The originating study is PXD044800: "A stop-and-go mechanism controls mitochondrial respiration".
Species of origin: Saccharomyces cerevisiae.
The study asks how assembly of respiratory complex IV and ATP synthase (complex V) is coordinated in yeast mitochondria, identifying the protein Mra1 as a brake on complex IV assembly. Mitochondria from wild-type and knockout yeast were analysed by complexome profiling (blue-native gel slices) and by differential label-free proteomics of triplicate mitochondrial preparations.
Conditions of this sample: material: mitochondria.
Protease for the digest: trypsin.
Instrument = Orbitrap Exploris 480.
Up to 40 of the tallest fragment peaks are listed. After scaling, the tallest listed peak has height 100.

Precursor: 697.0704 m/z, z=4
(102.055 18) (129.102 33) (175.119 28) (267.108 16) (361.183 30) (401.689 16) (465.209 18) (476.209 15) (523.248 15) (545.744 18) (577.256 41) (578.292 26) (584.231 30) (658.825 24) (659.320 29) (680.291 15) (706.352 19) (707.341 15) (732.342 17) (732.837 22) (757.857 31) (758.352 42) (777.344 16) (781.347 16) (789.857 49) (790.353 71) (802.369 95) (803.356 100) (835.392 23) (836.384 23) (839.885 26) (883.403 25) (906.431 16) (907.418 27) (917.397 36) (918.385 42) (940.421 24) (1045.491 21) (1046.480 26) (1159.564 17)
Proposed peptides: unidentified
Neutral mass: 2784.252 Da